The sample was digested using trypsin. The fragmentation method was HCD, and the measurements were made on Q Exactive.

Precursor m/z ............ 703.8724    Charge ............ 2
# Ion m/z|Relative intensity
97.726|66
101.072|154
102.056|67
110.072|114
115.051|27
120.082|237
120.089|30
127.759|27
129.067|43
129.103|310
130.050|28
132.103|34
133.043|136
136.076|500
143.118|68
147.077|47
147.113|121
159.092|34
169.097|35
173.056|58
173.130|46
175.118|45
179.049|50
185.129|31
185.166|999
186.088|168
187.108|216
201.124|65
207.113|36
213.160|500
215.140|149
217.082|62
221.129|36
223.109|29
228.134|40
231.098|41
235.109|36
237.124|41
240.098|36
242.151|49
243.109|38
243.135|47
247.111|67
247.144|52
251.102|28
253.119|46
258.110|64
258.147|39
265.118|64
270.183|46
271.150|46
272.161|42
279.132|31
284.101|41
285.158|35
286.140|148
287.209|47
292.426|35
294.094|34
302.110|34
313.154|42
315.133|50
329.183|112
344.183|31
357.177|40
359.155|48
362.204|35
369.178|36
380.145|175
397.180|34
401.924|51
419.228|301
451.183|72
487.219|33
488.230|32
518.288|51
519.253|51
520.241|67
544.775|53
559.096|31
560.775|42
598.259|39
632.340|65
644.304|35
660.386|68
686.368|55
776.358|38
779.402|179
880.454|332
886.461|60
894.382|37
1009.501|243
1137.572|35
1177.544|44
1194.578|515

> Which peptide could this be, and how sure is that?
LVGQETFNVGSQK - secure, 99%

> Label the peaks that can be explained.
{"101.07": "imm(Q)", "102.06": "imm(E)", "120.08": "imm(F)", "129.10": "y1-H2O", "147.11": "y1", "185.17": "a2", "186.09": "GQ internal", "213.16": "b2", "231.10": "ET internal", "240.10": "QE-H2O internal", "258.11": "QE internal", "258.15": "y2-NH3", "270.18": "b3", "285.16": "VGQ internal", "315.13": "GQE internal", "359.16": "QET internal", "362.20": "y3", "419.23": "y4", "518.29": "y5", "560.78": "y10-NH3(2+)", "632.34": "y6", "779.40": "y7", "880.45": "y8", "1009.50": "y9", "1137.57": "y10", "1177.54": "y11-NH3", "1194.58": "y11"}

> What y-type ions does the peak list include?
y1, y3, y4, y5, y6, y7, y8, y9, y10 and y11.

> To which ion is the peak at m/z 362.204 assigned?
m/z 362.204 is due to y3, that is, the last 3 residues (SQK), charge 1+.